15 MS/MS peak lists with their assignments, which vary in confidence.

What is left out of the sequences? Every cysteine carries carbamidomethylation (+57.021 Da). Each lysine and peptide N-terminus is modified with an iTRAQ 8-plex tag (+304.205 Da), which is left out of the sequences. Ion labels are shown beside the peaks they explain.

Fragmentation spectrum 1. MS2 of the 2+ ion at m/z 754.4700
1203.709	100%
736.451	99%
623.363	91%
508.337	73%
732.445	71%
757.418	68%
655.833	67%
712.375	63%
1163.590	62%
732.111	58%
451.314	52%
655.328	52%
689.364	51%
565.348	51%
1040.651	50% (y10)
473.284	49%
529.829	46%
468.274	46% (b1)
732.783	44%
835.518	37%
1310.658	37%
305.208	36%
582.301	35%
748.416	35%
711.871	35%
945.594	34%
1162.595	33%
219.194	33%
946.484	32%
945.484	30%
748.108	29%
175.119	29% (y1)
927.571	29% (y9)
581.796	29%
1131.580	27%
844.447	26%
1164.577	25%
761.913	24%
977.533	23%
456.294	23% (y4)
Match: YLASTVIPALR
Chance of being right: 55%
Alternative assignments: none found

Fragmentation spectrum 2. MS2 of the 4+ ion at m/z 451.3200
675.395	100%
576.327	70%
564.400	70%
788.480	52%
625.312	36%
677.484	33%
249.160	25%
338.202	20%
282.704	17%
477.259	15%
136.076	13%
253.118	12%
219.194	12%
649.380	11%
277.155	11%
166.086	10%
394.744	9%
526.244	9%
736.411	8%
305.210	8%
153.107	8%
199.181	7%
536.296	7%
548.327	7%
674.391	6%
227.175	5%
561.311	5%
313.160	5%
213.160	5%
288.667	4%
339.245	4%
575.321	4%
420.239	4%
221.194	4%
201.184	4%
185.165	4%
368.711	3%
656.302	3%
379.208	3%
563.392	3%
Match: none found

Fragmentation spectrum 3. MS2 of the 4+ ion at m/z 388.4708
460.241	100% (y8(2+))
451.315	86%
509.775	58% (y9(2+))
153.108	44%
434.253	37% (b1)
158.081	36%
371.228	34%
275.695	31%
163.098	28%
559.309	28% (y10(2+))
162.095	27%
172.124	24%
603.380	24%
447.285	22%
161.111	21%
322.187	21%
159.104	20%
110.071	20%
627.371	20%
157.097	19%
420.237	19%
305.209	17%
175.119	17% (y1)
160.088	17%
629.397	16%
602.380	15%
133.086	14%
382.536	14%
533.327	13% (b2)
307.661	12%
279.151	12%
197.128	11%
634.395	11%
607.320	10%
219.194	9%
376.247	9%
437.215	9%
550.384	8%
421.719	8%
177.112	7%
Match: EVVGAAREPYR
Chance of being right: 50%
Alternative assignments: none found

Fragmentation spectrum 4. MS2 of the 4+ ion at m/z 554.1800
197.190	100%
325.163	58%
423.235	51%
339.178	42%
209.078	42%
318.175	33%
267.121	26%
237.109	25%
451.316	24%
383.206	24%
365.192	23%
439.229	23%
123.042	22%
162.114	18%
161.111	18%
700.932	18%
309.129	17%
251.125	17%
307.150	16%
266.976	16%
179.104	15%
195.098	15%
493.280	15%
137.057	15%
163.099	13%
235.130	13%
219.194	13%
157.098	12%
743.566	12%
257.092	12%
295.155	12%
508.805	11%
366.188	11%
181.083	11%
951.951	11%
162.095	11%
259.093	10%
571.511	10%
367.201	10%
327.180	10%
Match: unassigned

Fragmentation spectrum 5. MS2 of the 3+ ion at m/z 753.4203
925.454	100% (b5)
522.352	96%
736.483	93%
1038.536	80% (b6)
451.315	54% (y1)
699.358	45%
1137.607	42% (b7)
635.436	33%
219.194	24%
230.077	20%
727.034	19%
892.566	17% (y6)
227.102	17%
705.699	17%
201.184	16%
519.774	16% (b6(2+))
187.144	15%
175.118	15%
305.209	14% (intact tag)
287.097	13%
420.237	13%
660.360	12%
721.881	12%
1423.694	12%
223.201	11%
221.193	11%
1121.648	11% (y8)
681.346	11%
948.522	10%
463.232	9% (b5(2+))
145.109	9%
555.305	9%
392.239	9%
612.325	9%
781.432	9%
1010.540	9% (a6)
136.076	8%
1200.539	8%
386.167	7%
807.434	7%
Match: TTRDM(ox)IVDNASIAVK
Chance of being right: 35%
Alternative assignments: none found

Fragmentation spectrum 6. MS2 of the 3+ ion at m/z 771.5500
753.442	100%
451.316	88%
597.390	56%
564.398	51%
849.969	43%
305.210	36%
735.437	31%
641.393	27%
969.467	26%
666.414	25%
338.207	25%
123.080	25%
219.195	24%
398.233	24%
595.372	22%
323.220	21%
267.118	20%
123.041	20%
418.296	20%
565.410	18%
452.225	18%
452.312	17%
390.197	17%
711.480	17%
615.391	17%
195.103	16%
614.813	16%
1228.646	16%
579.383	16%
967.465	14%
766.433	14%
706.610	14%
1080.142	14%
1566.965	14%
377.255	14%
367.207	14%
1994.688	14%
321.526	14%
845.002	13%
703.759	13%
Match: unknown

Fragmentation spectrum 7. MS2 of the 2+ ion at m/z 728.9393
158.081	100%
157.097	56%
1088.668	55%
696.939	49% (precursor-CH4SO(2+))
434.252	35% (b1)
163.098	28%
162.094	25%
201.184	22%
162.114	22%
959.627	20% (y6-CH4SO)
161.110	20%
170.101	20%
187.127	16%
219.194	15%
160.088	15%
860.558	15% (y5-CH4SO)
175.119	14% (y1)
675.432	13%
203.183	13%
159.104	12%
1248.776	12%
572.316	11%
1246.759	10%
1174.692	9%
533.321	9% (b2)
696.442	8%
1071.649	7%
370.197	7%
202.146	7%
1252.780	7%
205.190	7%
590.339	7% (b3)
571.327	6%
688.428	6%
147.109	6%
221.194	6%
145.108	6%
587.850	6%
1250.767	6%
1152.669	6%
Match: EVGIM(ox)KR
Chance of being right: 55%
Alternative assignments: none found

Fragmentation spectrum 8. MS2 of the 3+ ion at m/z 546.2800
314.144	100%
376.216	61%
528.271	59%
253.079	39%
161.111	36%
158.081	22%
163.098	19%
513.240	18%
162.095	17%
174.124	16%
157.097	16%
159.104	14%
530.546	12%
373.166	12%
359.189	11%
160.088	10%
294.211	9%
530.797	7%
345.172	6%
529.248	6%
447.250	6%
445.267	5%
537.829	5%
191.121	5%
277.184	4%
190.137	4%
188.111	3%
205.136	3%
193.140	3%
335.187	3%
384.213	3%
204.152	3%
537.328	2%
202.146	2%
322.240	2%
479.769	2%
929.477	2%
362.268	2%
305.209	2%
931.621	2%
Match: none found

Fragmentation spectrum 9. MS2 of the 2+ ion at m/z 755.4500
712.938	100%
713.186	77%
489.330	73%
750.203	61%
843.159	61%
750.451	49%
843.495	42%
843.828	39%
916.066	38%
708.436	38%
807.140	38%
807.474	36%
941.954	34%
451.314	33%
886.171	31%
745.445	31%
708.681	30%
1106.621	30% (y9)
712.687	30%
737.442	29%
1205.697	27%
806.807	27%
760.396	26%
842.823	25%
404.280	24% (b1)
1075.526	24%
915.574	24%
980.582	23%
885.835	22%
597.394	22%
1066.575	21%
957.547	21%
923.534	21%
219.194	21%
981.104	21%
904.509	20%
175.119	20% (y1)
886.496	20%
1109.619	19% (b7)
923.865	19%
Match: VQYVVTDLLR
Chance of being right: 45%
Alternative assignments: none found

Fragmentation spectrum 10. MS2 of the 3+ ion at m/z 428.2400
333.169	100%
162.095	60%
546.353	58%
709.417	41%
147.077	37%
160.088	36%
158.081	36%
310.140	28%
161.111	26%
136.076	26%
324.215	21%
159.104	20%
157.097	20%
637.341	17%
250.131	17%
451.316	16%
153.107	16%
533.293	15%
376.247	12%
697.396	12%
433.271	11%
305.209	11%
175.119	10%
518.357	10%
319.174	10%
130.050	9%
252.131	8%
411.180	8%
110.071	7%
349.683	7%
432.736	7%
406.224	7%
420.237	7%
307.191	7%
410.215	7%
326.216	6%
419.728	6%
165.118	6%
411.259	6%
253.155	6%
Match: unassigned

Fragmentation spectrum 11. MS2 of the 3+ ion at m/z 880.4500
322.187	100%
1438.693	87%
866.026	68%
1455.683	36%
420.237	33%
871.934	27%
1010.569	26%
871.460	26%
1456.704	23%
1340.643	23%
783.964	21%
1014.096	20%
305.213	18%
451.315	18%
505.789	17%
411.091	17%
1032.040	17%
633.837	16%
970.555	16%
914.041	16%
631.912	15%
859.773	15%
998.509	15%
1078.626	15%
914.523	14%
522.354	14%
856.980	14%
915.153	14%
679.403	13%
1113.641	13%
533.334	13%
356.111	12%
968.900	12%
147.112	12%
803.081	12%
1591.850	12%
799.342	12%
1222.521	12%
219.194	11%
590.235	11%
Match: not identified

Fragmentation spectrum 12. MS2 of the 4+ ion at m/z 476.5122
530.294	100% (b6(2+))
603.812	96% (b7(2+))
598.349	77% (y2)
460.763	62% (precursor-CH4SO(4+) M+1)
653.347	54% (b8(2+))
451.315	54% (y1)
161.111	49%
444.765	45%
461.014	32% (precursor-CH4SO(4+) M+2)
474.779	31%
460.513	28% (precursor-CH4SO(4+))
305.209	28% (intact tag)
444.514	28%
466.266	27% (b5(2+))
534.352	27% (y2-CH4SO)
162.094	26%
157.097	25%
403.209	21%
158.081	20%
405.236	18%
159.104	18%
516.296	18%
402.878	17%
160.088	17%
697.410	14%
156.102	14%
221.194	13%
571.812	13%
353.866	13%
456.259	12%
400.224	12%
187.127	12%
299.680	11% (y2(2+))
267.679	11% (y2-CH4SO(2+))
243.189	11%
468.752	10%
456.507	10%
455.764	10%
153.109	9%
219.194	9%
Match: QLRDNQM(ox)VM(ox)K
Chance of being right: 70%
Alternative assignments: none found

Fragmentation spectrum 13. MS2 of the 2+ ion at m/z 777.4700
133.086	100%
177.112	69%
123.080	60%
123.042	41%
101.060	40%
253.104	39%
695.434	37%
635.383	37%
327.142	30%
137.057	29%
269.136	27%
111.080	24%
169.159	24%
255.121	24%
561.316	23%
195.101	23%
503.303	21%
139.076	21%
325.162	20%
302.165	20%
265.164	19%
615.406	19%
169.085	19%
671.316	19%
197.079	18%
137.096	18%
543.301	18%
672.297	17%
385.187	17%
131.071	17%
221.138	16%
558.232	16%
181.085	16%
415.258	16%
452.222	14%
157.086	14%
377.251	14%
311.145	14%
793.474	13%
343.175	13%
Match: no peptide assigned

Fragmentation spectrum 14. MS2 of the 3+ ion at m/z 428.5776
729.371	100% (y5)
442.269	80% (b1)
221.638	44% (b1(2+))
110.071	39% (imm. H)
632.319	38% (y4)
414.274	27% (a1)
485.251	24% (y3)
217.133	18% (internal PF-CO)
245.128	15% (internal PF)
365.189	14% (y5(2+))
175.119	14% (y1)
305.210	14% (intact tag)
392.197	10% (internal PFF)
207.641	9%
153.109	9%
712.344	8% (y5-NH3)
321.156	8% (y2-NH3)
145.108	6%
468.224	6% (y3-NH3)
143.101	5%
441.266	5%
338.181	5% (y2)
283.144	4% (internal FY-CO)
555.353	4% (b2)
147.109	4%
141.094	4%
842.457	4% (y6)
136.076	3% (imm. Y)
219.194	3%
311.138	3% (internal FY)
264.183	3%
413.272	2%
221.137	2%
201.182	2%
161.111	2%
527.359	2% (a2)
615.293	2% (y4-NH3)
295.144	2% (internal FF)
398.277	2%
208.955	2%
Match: HIPFFYR
Chance of being right: 98%
Alternative assignments: none found
Modified residues: only the fixed ones
Precursor error: -1.5 ppm

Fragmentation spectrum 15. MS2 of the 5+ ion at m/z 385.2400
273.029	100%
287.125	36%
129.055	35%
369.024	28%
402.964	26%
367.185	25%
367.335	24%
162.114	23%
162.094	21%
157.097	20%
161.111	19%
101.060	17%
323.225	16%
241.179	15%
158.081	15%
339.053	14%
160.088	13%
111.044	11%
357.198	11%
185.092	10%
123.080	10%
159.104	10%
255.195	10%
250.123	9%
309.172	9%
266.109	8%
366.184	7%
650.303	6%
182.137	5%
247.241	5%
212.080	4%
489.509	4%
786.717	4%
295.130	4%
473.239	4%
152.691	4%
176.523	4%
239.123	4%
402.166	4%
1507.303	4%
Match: unknown

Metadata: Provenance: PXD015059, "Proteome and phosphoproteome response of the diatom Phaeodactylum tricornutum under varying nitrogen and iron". The sample originates from Phaeodactylum tricornutum. Cleaved with trypsin. Instrument used: LTQ Orbitrap Velos.